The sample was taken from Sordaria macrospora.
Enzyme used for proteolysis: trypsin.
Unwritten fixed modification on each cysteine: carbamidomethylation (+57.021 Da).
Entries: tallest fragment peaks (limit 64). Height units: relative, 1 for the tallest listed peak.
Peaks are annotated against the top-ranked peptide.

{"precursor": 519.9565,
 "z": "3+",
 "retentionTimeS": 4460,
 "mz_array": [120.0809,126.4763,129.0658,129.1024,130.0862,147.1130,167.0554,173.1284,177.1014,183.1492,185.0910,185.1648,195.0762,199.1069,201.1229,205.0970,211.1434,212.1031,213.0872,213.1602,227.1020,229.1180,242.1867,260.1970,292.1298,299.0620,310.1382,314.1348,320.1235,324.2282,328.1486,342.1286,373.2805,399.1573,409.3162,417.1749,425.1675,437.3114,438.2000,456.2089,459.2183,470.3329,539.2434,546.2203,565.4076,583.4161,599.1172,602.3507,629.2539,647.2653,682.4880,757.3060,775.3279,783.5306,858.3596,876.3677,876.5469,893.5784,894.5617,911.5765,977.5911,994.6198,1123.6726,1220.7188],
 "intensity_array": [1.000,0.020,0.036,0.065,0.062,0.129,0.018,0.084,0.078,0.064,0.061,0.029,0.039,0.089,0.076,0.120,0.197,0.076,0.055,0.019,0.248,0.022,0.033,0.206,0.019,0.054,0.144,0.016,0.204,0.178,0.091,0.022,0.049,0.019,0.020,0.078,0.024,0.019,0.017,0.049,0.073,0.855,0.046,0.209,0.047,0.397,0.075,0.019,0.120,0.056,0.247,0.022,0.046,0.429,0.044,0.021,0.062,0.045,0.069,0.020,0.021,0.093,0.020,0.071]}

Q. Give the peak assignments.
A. 120.0809 [imm. F], 129.1024 [y1-18], 130.0862 [y1-17], 147.1130 [y1], 173.1284 [TV-28 internal], 177.1014 [a2], 183.1492 [LP-28 internal], 185.0910 [DP-28 internal], 185.1648 [VL-28 internal], 199.1069 [PE-28 internal], 201.1229 [TV internal], 205.0970 [b2], 211.1434 [LP internal], 213.0872 [DP internal], 213.1602 [VL internal], 227.1020 [PE internal], 242.1867 [y2-18], 260.1970 [y2], 292.1298 [a3], 310.1382 [PET-18 internal], 320.1235 [b3], 324.2282 [LPL internal], 328.1486 [PET internal], 342.1286 [DPE internal], 373.2805 [y3], 417.1749 [b4], 437.3114 [LPLL internal], 456.2089 [PETQ internal], 470.3329 [y4], 546.2203 [b5], 583.4161 [y5], 629.2539 [b6-18], 647.2653 [b6], 682.4880 [y6], 757.3060 [b7-18], 775.3279 [b7], 783.5306 [y7], 858.3596 [b8-18], 876.3677 [b8], 893.5784 [y8-18], 894.5617 [y8-17], 994.6198 [y9-18], 1123.6726 [y10-18], 1220.7188 [y11-18]

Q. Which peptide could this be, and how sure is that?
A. FGDPETQTVLPLLK (near certain)

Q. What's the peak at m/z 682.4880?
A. The ion y6 accounts for m/z 682.4880: the last 6 residues (VLPLLK), charge 1+.